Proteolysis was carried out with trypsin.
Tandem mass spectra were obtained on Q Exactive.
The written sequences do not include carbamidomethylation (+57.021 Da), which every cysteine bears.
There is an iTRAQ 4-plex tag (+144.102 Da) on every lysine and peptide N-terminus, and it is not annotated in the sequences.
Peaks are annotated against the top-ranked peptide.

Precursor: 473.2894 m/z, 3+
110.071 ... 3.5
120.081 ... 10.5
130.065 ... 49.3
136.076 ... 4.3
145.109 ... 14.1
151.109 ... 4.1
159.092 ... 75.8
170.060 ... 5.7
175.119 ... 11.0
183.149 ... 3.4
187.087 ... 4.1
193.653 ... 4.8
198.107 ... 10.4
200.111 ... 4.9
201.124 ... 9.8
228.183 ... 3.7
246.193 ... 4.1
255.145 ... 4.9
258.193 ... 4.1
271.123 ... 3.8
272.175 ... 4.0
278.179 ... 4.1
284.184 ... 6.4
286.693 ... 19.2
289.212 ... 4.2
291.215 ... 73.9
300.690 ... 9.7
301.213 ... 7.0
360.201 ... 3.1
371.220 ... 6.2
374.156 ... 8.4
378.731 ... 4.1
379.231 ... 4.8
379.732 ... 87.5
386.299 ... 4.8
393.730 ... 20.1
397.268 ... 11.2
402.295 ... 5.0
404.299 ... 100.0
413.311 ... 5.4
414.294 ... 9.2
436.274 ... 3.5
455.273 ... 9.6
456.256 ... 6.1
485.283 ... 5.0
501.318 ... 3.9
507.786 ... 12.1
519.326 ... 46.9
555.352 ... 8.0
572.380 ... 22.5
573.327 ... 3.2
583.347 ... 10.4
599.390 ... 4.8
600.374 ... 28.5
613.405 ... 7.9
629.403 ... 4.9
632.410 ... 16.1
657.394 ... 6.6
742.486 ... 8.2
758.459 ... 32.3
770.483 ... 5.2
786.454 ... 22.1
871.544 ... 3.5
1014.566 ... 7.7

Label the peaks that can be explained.
291.22 [y1+ +K]; 404.30 [y2+ +L]; 519.33 [y3+ +D]; 632.41 [y4+ +L]; 301.21 [b1+ +R]; 151.11 [b1++]; 414.29 [b2+ +L]; 600.37 [b3+ +W]; 300.69 [b3++]; 786.45 [b4+ +W]; 393.73 [b4++]; 1014.57 [b6+ +LD]; 507.79 [b6++]; 501.32 [y3-H2O+]; 397.27 [b2-NH3+]; 583.35 [b3-NH3+]; 386.30 [a2+]; 572.38 [a3+]; 758.46 [a4+]; 159.09 [Imm-W]; 145.11 [tag ion]

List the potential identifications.
RLWWLDLK (prob. 0.99)

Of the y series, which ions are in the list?
y1, y2, y3 and y4.

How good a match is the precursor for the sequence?
Calculated m/z 473.2901 implies an error of -1.5 ppm.

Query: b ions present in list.
b1, b2, b3, b4 and b6.